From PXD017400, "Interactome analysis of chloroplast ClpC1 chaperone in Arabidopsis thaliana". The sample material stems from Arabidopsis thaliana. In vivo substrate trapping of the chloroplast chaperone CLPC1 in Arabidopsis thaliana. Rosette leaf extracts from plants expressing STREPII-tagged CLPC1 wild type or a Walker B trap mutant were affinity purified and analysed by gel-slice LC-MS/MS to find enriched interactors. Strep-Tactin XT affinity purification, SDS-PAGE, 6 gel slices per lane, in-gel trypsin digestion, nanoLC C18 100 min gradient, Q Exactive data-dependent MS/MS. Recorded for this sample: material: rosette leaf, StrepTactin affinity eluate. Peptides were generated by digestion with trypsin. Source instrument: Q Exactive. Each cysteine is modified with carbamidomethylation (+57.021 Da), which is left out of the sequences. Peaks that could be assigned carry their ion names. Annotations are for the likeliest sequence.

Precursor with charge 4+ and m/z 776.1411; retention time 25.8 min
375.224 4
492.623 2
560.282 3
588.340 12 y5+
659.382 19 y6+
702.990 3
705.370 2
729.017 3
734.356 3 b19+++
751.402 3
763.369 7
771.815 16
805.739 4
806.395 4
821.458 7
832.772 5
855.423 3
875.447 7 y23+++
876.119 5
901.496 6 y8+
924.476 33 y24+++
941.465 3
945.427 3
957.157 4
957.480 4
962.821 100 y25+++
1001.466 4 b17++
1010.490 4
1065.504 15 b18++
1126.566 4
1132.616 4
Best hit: SQDFEMAGSHRDREIELKAEIANVLSR
Probability correct: 90%
Theoretical neutral mass: 3100.5360 Da
Mass error: -0.2 ppm
Matched intensity: 67%
Bond coverage: 8 of 26
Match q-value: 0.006
Neutral mass: 3100.535 Da
Residues the ladder does not order: S1-Q2, E5-L17, E20-I21, N23-R27